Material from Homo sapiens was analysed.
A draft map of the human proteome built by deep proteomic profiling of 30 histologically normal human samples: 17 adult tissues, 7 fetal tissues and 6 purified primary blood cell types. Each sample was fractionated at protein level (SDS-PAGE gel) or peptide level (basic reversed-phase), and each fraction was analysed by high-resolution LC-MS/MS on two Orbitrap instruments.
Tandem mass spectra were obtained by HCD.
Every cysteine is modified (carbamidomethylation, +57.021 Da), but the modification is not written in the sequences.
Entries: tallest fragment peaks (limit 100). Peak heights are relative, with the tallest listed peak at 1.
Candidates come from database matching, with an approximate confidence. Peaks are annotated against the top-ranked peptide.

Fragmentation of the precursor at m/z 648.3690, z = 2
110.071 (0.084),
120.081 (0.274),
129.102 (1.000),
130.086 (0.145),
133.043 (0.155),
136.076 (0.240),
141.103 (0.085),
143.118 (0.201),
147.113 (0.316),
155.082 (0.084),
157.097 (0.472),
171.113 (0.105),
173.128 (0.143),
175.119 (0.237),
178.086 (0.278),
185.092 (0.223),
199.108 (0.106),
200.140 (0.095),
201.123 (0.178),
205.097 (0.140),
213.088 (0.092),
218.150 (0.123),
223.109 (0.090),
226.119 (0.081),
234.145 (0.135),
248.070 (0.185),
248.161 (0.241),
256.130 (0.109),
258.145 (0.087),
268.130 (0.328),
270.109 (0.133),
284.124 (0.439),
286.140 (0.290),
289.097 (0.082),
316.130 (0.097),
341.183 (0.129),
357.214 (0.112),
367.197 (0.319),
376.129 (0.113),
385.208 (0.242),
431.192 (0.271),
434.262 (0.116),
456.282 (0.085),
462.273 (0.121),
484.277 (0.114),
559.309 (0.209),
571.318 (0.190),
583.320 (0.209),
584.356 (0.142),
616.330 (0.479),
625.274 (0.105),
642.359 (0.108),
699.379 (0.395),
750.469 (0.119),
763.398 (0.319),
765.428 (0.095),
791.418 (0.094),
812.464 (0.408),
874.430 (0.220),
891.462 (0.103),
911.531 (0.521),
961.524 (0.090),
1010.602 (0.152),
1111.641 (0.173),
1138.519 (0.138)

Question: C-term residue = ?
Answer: K, that is, lysine.

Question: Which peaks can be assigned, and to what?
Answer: 147.113 y1 +K, 234.145 y2 +S, 434.262 y4 +SL, 571.318 y5 +H, 642.359 y6 +A, 699.379 y7 +G, 812.464 y8 +L, 911.531 y9 +V, 1010.602 y10 +V, 1111.641 y11 +T, 185.092 b2 +SP, 286.140 b3 +T, 385.208 b4 +V, 484.277 b5 +V, 129.102 y1-H2O, 130.086 y1-NH3, 268.130 b3-H2O, 367.197 b4-H2O, 157.097 a2, 258.145 a3, 357.214 a4, 456.282 a5, 110.071 imm(H)

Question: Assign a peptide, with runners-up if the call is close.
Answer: SPTVVLGAHSLSK
Confidence in the match: 0.99
Other candidates: -